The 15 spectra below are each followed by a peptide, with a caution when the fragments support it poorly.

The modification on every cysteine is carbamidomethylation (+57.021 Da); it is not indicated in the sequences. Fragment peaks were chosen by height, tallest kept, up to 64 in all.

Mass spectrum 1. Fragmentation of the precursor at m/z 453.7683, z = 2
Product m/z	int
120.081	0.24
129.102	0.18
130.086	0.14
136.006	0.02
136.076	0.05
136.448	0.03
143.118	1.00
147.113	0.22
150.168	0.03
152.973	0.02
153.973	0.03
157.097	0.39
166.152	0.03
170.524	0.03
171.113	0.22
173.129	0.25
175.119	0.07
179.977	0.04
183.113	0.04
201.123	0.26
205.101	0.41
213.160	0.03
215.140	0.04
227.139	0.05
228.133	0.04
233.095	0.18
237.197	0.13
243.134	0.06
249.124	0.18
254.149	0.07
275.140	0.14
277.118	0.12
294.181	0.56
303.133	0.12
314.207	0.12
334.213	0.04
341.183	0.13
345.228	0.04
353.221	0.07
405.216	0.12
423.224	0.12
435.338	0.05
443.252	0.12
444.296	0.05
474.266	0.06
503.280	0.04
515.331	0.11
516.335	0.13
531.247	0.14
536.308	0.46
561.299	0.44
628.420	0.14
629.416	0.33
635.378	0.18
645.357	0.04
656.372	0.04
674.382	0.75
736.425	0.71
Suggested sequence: GITVLEFK
Posterior probability: 95%
Lower-ranked matches: -
Monoisotopic mass: 905.5222 Da
Explained intensity: 56%
Cleavages seen: 6 of 7
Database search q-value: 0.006
Fragment assignments: 120.081 is immonium F, 129.102 is y1-H2O, 130.086 is y1-NH3, 143.118 is a2, 147.113 is y1, 171.113 is b2, 173.129 is internal TV-CO, 183.113 is internal TV-H2O, 201.123 is internal TV, 213.160 is internal VL, 215.140 is internal IT, 243.134 is internal LE, 249.124 is internal EF-CO, 254.149 is b3-H2O, 277.118 is internal EF, 294.181 is y2, 314.207 is internal ITV, 353.221 is b4-H2O, 405.216 is y3-H2O, 423.224 is y3, 443.252 is internal TVLE, 536.308 is y4, 635.378 is y5, 736.425 is y6

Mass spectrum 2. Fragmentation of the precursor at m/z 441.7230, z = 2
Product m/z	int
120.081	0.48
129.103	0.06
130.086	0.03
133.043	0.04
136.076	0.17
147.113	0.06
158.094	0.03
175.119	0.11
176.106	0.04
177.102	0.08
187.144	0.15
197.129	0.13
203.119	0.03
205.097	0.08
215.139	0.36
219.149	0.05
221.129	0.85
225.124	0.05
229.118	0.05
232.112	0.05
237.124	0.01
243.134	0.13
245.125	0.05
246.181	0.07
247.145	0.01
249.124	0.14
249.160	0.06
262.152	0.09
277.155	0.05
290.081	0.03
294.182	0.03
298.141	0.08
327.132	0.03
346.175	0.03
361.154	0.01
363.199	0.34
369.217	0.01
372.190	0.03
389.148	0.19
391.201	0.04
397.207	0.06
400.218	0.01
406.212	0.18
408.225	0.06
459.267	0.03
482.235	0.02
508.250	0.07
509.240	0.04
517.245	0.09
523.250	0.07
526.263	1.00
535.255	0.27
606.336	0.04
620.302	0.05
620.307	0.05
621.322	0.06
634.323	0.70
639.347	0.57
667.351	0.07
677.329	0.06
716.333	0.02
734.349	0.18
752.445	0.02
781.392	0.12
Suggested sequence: TFVECVK
Posterior probability: 95%
Lower-ranked matches: -
Monoisotopic mass: 881.4317 Da
Explained intensity: 41%
Cleavages seen: 6 of 6
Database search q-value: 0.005
Fragment assignments: 120.081 is immonium F, 129.103 is y1-H2O, 130.086 is y1-NH3, 133.043 is immonium C(cam), 147.113 is y1, 221.129 is a2, 246.181 is y2, 249.124 is b2, 389.148 is internal VEC, 391.201 is y6++, 406.212 is y3, 517.245 is y4-H2O, 535.255 is y4, 634.323 is y5, 781.392 is y6

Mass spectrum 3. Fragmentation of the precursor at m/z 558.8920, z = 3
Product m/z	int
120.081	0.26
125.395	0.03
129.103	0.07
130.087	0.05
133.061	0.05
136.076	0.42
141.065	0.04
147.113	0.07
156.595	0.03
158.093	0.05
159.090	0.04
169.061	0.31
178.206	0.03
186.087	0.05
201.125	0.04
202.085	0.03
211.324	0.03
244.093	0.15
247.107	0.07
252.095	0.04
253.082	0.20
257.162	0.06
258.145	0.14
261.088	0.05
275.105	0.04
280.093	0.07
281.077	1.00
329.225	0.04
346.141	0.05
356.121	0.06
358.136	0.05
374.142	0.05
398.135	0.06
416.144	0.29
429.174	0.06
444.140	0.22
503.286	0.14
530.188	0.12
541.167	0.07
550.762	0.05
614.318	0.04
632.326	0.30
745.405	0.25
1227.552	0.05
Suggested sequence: no peptide assigned

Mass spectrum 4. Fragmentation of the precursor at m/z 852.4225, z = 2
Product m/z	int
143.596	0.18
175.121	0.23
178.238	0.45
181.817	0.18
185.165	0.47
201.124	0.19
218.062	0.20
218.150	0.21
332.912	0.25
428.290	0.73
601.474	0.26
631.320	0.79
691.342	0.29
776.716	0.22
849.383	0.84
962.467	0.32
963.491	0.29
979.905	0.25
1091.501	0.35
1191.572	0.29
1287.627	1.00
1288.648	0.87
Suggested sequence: no peptide assigned

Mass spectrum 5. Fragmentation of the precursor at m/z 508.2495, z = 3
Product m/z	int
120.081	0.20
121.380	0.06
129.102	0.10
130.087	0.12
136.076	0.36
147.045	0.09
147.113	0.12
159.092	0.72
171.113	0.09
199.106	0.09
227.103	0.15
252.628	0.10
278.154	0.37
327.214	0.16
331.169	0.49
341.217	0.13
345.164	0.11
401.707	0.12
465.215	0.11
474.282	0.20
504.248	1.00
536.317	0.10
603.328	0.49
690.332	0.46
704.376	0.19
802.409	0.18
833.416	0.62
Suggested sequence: not identified

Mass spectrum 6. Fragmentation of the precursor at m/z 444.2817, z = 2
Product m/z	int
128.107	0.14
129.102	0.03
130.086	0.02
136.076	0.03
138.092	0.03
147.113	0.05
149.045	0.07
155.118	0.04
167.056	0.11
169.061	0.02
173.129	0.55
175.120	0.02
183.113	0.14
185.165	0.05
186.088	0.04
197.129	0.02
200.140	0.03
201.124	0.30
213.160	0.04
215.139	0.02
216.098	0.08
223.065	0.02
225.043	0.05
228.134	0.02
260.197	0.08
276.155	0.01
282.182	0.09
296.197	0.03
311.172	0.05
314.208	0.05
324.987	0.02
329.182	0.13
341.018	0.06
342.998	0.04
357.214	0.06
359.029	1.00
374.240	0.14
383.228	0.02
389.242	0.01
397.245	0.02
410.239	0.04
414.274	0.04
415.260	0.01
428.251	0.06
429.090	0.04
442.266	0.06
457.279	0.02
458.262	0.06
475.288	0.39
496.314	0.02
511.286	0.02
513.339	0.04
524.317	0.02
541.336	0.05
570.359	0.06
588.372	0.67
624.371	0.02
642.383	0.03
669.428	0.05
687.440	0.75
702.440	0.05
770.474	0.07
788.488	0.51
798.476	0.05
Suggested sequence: VTVLTNLK
Posterior probability: 99%
Lower-ranked matches: -
Monoisotopic mass: 886.5488 Da
Explained intensity: 68%
Cleavages seen: 7 of 7
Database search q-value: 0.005
Fragment assignments: 129.102 is y1-H2O, 130.086 is y1-NH3, 147.113 is y1, 173.129 is a2, 183.113 is b2-H2O, 185.165 is internal VL-CO, 197.129 is internal LT-H2O, 200.140 is internal NL-CO, 201.124 is b2, 213.160 is internal VL, 215.139 is internal LT, 216.098 is internal TN, 228.134 is internal NL, 260.197 is y2, 282.182 is b3-H2O, 296.197 is internal TVL-H2O, 311.172 is internal LTN-H2O, 314.208 is internal TVL, 329.182 is internal LTN, 357.214 is y3-NH3, 374.240 is y3, 428.251 is internal VLTN, 442.266 is internal LTNL, 457.279 is y4-H2O, 458.262 is y4-NH3, 475.288 is y4, 496.314 is b5-H2O, 570.359 is y5-H2O, 588.372 is y5, 669.428 is y6-H2O, 687.440 is y6, 770.474 is y7-H2O, 788.488 is y7

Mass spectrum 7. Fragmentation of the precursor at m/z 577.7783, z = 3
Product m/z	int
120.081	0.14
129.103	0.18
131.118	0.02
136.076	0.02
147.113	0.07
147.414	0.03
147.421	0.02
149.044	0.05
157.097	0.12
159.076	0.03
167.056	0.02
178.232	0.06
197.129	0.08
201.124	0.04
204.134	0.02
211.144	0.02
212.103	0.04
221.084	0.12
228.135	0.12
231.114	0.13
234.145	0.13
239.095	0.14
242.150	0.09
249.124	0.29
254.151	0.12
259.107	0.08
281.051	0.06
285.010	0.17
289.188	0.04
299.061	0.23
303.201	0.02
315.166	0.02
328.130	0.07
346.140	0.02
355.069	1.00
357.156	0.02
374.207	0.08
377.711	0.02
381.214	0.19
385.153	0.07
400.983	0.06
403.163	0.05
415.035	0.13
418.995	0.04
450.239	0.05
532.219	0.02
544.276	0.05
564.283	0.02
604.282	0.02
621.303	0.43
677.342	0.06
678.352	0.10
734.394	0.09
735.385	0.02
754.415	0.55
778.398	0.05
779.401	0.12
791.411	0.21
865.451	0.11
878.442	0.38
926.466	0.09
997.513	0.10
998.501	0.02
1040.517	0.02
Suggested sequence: no reliable match

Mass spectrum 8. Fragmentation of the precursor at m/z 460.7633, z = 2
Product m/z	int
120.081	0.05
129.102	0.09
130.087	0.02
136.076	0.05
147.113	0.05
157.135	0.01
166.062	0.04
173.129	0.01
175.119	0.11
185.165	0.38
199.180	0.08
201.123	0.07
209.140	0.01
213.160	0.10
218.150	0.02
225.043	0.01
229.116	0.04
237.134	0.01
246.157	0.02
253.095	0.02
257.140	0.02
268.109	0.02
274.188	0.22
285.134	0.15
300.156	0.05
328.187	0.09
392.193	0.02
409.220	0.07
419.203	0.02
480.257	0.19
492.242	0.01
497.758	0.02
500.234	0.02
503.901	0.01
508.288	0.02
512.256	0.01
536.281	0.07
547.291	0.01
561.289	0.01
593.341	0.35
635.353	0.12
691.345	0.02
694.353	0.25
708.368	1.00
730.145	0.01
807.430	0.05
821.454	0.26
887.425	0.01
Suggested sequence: VLDLAYAR
Posterior probability: 99%
Lower-ranked matches: -
Monoisotopic mass: 919.5127 Da
Explained intensity: 63%
Cleavages seen: 7 of 7
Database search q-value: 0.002
Fragment assignments: 136.076 is immonium Y, 175.119 is y1, 185.165 is a2, 213.160 is b2, 246.157 is y2, 300.156 is internal DLA, 328.187 is b3, 392.193 is y3-NH3, 409.220 is y3, 480.257 is y4, 593.341 is y5, 691.345 is y6-NH3, 708.368 is y6, 821.454 is y7

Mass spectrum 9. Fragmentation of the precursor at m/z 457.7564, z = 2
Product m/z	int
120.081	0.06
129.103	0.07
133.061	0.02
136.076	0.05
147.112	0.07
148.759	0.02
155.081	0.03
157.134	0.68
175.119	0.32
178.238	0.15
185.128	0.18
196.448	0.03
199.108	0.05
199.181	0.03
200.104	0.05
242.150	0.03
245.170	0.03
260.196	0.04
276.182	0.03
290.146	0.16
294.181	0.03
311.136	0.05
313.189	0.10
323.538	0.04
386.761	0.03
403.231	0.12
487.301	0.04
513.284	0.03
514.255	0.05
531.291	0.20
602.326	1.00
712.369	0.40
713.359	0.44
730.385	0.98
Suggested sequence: ALQAQLDR
Posterior probability: 95%
Lower-ranked matches: -
Monoisotopic mass: 913.4981 Da
Explained intensity: 84%
Cleavages seen: 6 of 7
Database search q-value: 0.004
Fragment assignments: 157.134 is a2, 175.119 is y1, 185.128 is b2, 200.104 is internal QA, 242.150 is internal LQ, 290.146 is y2, 313.189 is b3, 403.231 is y3, 513.284 is y4-H2O, 531.291 is y4, 602.326 is y5, 712.369 is y6-H2O, 713.359 is y6-NH3, 730.385 is y6

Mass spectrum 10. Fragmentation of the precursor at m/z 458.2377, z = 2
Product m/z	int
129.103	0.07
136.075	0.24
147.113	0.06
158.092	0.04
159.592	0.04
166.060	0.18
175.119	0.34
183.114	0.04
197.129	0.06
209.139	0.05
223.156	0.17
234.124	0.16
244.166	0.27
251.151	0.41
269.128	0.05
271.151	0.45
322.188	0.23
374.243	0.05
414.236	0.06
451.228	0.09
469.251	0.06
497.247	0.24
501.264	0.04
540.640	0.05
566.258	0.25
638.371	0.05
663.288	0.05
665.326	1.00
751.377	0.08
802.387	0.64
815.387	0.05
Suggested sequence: LHVDEFR
Posterior probability: 98%
Lower-ranked matches: -
Monoisotopic mass: 914.4610 Da
Explained intensity: 57%
Cleavages seen: 6 of 6
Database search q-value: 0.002
Fragment assignments: 158.092 is y1-NH3, 175.119 is y1, 223.156 is a2, 251.151 is b2, 322.188 is y2, 451.228 is y3, 566.258 is y4, 665.326 is y5, 802.387 is y6

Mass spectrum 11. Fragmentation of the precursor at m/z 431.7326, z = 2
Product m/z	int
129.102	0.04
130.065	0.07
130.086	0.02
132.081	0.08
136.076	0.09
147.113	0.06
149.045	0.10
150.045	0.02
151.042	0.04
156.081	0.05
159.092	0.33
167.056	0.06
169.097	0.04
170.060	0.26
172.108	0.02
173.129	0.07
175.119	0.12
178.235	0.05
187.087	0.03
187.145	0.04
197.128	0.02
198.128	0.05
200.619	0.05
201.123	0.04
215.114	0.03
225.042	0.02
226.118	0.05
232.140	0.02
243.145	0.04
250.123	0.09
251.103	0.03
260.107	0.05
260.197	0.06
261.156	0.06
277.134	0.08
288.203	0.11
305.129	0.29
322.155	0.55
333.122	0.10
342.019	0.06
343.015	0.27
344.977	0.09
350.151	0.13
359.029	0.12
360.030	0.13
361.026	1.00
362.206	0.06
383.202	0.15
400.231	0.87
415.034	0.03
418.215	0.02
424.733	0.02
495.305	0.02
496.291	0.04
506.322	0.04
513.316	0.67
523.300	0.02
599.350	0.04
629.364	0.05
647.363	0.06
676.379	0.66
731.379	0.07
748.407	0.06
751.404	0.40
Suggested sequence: WYLPAGR
Posterior probability: 90%
Lower-ranked matches: -
Monoisotopic mass: 861.4497 Da
Explained intensity: 45%
Cleavages seen: 5 of 6
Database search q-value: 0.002
Fragment assignments: 136.076 is immonium Y, 159.092 is immonium W, 169.097 is internal PA, 175.119 is y1, 200.619 is y4++, 215.114 is y2-NH3, 226.118 is internal PAG, 232.140 is y2, 322.155 is a2, 350.151 is b2, 383.202 is y4-NH3, 400.231 is y4, 496.291 is y5-NH3, 513.316 is y5, 676.379 is y6

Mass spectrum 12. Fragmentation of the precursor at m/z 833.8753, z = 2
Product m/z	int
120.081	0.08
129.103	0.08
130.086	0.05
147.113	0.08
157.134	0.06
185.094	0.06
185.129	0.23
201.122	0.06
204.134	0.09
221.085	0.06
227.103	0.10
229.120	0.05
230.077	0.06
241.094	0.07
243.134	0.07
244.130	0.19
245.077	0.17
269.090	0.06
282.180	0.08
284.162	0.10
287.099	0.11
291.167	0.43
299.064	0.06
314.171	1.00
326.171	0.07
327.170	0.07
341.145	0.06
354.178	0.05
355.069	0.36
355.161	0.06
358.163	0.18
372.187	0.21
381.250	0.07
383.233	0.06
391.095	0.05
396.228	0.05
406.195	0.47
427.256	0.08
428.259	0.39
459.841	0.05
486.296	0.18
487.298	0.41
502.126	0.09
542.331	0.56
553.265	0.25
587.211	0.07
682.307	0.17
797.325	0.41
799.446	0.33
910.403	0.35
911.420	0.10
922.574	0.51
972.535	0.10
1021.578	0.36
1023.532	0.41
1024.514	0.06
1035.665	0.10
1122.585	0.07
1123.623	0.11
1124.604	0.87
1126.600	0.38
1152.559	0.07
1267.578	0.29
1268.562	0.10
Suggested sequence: unidentified

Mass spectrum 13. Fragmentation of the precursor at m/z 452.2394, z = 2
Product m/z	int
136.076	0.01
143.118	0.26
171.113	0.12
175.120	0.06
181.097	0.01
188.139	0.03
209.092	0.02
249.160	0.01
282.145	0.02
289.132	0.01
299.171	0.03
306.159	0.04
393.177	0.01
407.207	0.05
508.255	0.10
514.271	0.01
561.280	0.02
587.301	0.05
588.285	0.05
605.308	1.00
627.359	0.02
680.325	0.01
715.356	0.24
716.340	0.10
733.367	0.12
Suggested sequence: GLQPTTMR
Posterior probability: 98%
Lower-ranked matches: -
Monoisotopic mass: 902.4644 Da
Explained intensity: 93%
Cleavages seen: 6 of 7
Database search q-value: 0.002
Fragment assignments: 143.118 is a2, 171.113 is b2, 175.120 is y1, 282.145 is b3-NH3, 289.132 is y2-NH3, 299.171 is b3, 306.159 is y2, 407.207 is y3, 508.255 is y4, 587.301 is y5-H2O, 588.285 is y5-NH3, 605.308 is y5, 715.356 is y6-H2O, 716.340 is y6-NH3, 733.367 is y6

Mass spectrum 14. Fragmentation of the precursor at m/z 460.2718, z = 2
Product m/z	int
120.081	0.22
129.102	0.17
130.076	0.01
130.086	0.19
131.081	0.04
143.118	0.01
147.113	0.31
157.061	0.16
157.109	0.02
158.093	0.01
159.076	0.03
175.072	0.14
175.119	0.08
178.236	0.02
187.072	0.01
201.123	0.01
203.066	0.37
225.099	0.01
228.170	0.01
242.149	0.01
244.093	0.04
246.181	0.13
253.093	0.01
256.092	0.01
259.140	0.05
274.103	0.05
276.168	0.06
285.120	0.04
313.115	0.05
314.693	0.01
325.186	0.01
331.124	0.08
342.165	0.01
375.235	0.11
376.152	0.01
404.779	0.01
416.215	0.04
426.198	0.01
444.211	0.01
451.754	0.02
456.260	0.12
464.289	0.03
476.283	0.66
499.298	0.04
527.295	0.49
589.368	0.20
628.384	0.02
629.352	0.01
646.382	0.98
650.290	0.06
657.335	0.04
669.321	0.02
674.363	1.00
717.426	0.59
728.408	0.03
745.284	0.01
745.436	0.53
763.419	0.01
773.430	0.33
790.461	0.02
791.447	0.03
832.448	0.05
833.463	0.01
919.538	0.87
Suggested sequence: RVAEAFVK
Posterior probability: 50%
Lower-ranked matches: -
Fragment assignments: 120.081 is immonium F, 129.102 is y1-H2O, 130.086 is y1-NH3, 147.113 is y1, 228.170 is y2-H2O, 246.181 is y2, 451.754 is precursor-NH3++, 456.260 is b4, 464.289 is y4, 499.298 is a5, 527.295 is b5, 657.335 is b6-NH3, 674.363 is b6, 745.436 is a7, 773.430 is b7, 919.538 is precursor

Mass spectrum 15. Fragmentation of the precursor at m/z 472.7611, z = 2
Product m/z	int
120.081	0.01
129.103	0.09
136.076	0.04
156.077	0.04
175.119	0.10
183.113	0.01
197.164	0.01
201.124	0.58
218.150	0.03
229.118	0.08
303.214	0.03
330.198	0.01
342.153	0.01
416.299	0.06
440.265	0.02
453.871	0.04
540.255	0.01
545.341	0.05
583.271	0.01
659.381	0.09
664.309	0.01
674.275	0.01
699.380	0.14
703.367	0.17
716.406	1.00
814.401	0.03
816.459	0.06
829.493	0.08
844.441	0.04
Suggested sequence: DIGNEIKR
Posterior probability: 99%
Lower-ranked matches: -
Monoisotopic mass: 943.5087 Da
Explained intensity: 78%
Cleavages seen: 7 of 7
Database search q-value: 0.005
Fragment assignments: 175.119 is y1, 201.124 is a2, 229.118 is b2, 303.214 is y2, 330.198 is y5++, 416.299 is y3, 545.341 is y4, 659.381 is y5, 699.380 is y6-NH3, 716.406 is y6, 829.493 is y7

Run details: Species in the dataset: Spodoptera frugiperda and Trichoplusia ni. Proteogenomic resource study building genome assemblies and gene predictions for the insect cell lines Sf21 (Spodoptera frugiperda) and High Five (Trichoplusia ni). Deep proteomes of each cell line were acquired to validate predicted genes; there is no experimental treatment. The peptides come from proteins digested with trypsin. Peaks come from MaxQuant's processed lists, in which most multiply charged fragments are given as 1+.